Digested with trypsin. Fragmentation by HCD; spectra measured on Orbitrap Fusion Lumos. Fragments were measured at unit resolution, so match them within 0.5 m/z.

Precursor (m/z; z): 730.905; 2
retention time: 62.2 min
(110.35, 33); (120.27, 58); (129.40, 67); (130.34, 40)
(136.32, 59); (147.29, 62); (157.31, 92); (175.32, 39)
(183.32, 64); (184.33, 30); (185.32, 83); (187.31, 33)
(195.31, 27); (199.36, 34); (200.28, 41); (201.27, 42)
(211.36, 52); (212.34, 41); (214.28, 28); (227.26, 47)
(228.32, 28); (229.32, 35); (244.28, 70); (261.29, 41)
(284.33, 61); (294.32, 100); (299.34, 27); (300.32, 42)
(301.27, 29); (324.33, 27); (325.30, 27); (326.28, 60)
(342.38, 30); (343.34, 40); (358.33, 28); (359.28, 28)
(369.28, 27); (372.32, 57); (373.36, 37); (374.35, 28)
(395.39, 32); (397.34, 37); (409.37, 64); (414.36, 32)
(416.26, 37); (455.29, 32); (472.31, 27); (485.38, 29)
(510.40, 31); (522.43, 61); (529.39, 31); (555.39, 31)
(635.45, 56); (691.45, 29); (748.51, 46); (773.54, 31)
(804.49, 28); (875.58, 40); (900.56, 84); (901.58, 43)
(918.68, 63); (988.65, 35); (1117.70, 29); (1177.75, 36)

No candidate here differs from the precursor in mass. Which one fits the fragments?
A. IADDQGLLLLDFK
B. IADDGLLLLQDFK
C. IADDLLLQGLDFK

Result: A, IADDQGLLLLDFK. Match counts for b and y ions: 10 for A, 6 for B and 6 for C.

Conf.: 0.99
Peak annotations: 147.29 = y_1+, 294.32 = y_2+, 409.37 = y_3+, 522.43 = y_4+, 635.45 = y_5+, 748.51 = y_6+, 918.68 = y_8+, 185.32 = b_2+, 300.32 = b_3+, 397.34 = b_4-H2O+, 157.31 = a_2+, 120.27 = Imm-F